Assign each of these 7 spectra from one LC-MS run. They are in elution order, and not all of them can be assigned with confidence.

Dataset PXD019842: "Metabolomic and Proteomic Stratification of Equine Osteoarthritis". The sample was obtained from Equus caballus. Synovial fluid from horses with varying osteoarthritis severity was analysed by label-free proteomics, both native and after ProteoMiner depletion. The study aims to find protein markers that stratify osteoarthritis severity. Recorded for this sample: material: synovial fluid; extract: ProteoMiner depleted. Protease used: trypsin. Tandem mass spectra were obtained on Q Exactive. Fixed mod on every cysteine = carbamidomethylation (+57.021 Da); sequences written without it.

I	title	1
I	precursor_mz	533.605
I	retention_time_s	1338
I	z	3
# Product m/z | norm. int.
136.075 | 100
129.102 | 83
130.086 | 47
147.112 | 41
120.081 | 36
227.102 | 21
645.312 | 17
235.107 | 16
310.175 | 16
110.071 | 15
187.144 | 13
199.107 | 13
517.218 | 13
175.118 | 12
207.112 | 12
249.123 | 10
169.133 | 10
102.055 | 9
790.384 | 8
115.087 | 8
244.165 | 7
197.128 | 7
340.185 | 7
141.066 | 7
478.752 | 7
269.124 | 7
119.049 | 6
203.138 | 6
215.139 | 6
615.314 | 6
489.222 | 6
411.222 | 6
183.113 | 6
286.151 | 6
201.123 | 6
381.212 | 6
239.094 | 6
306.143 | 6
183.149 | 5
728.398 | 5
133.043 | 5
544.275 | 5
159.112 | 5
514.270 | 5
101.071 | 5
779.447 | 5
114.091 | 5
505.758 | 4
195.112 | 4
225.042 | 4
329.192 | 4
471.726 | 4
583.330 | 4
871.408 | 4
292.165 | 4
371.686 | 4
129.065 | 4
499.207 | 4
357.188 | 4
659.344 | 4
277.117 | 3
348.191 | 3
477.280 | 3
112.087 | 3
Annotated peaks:
mz,ion
147.112,y(1)
310.175,y(2)
381.212,y(3)
544.275,y(4)
615.314,y(5)
728.398,y(6)
286.151,b(2)
357.188,b(3)
517.218,b(4)
645.312,b(5)
371.686,b(6)++
871.408,b(7)
129.102,y(1)-H2O
130.086,y(1)-NH3
292.165,y(2)-H2O
269.124,b(2)-NH3
499.207,b(4)-H2O
102.055,a(1)
329.192,a(3)
489.222,a(4)
199.107,internal-PE-CO
207.112,internal-AY-CO
227.102,internal-PE
235.107,internal-AY
306.143,internal-AYA
340.185,internal-PEI
348.191,internal-IAY
411.222,internal-PEIA
112.087,immonium R-NH3
133.043,immonium C(cam)
136.075,immonium Y
Leading candidate: ERACKPEIAYAYK [secure, 99%]
Modified residues: only the fixed ones
Protein's organism: Equus caballus
Order taken from the database: E1-R2

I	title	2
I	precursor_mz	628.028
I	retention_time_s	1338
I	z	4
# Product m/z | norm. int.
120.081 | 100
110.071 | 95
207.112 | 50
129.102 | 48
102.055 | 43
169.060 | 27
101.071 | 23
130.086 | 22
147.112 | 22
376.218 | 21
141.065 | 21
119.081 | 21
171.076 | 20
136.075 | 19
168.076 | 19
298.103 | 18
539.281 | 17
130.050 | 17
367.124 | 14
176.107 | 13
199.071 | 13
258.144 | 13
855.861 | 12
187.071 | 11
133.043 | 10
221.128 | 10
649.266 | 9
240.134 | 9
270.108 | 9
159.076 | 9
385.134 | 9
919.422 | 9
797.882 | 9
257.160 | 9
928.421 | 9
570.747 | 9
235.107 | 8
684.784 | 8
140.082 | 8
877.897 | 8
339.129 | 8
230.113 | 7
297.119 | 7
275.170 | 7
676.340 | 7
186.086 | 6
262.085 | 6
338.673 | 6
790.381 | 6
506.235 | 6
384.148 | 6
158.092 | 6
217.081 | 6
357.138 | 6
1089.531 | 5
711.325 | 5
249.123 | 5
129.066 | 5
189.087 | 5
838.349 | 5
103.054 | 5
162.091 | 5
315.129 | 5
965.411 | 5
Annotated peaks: nothing assigned
Leading candidate: unknown

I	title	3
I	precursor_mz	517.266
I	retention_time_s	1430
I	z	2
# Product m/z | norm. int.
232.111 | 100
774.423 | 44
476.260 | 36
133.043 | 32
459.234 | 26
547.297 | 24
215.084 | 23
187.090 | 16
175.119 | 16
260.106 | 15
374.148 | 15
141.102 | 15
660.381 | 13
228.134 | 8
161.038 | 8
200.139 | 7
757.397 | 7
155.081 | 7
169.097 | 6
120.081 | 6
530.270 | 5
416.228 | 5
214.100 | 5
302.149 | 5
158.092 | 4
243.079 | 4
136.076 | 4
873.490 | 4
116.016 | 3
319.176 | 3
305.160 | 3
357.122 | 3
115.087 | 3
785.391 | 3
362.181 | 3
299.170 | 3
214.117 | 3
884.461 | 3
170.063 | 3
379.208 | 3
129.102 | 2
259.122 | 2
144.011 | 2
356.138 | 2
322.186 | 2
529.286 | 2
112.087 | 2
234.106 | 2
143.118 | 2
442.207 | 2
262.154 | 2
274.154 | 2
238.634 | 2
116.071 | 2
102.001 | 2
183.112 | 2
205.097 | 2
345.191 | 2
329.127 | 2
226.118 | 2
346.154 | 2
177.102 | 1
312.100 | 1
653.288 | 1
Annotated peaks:
mz,ion
175.119,y(1)
322.186,y(2)
379.208,y(3)
476.260,y(4)
238.634,y(4)++
547.297,y(5)
274.154,y(5)++
660.381,y(6)
774.423,y(7)
873.490,y(8)
260.106,b(2)
374.148,b(3)
158.092,y(1)-NH3
305.160,y(2)-NH3
362.181,y(3)-NH3
459.234,y(4)-NH3
530.270,y(5)-NH3
757.397,y(7)-NH3
356.138,b(3)-H2O
357.122,b(3)-NH3
133.043,a(1)
232.111,a(2)
346.154,a(3)
141.102,internal-AP-CO
155.081,internal-PG
169.097,internal-AP
177.102,internal-GF-CO
200.139,internal-NL-CO
205.097,internal-GF
214.117,internal-VN
226.118,internal-APG
228.134,internal-NL
299.170,internal-NLA
302.149,internal-PGF
112.087,immonium R-NH3
120.081,immonium F
Leading candidate: CVNLAPGFR [secure, 99%]
Modified residues: only the fixed ones
Protein's organism: Equus caballus
Order taken from the database: none

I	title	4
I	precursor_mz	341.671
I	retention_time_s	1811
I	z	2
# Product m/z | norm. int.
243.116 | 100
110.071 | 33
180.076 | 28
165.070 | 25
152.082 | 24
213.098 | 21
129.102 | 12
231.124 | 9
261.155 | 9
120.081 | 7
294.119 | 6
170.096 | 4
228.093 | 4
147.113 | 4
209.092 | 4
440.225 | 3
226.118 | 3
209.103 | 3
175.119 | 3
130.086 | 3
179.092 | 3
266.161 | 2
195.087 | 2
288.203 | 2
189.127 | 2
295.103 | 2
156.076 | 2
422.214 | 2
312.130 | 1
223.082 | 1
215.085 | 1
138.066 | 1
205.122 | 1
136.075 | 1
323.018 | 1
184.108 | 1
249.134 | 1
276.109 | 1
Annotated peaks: nothing assigned
Leading candidate: no peptide assigned

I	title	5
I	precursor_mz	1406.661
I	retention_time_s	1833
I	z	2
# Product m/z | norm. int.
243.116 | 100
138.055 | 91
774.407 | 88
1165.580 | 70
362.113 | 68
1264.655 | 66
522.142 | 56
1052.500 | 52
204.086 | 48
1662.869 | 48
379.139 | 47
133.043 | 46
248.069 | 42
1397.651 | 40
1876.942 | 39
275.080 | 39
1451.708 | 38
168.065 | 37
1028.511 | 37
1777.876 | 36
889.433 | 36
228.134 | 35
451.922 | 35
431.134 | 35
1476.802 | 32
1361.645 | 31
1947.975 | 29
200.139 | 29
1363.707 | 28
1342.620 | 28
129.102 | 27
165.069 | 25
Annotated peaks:
mz,ion
774.407,y(6)
889.433,y(7)
1052.500,y(8)
1165.580,y(9)
1264.655,y(10)
1363.707,y(11)
1476.802,y(12)
1662.869,y(14)
1777.876,y(15)
1876.942,y(16)
1947.975,y(17)
248.069,b(2)
362.113,b(3)
522.142,b(4)
129.102,y(1)-H2O
133.043,a(1)
1397.651,precursor-H2O++
275.080,internal-NC
Leading candidate: CSNCLETAVDGELVVLYDVNREEK [secure, 99%]
Modified residues: only the fixed ones
Protein's organism: Equus caballus
Order taken from the database: C1-S2, L5-T7, G11-E12, V19-K24

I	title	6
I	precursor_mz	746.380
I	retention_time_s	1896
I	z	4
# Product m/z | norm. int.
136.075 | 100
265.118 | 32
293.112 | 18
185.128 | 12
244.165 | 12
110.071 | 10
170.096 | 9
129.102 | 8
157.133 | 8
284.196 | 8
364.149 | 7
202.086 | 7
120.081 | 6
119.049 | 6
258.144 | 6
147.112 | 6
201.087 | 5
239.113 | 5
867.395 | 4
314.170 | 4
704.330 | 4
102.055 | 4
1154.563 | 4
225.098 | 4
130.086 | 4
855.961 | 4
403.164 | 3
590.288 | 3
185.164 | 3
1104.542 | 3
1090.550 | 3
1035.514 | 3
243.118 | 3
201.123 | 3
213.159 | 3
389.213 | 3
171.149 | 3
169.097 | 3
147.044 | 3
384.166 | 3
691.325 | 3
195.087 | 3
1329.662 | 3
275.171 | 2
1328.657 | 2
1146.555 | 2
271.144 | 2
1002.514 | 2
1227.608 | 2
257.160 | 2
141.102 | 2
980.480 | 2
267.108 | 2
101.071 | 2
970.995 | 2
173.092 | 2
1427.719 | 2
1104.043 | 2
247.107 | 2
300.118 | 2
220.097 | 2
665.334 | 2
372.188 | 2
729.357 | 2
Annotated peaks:
mz,ion
147.112,y(1)
275.171,y(2)
389.213,y(3)
590.288,y(5)
704.330,y(6)
867.395,y(7)
980.480,y(8)
970.995,y(16)++
1035.514,y(17)++
1104.043,y(18)++
1154.563,y(19)++
293.112,b(2)
364.149,b(3)
129.102,y(1)-H2O
130.086,y(1)-NH3
257.160,y(2)-H2O
258.144,y(2)-NH3
372.188,y(3)-NH3
265.118,a(2)
157.133,internal-AL-CO
173.092,internal-EA-CO
185.128,internal-AL
185.164,internal-LV-CO
201.087,internal-EA
201.123,internal-VT
213.159,internal-LV
239.113,internal-TH
267.108,internal-HE
284.196,internal-ALV
314.170,internal-EAL
101.071,immonium Q
102.055,immonium E
110.071,immonium H
120.081,immonium F
136.075,immonium Y
1104.542,y(18)++ iso1
Leading candidate: YEALVVTHESTIRFLQDIYNSNNQK [secure, 99%]
Modified residues: none
Protein's organism: Equus caballus
Order taken from the database: Y1-E2, L4-V6, S10-D17, S21-N22

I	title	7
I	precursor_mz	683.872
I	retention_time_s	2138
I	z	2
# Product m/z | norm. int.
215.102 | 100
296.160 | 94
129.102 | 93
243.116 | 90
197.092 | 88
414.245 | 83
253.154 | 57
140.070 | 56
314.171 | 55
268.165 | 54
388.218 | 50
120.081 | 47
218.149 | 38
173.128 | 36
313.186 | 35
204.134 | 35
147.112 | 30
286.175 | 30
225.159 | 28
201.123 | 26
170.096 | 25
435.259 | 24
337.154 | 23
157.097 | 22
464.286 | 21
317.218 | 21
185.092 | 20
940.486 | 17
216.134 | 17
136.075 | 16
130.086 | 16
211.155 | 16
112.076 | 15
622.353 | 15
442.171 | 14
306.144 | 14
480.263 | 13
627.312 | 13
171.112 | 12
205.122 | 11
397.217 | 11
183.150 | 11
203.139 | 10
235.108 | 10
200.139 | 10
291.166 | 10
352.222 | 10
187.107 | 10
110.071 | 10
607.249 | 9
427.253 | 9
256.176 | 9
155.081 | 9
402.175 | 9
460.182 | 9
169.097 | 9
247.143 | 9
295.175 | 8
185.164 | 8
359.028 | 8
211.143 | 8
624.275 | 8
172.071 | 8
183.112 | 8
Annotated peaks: nothing assigned
Leading candidate: not identified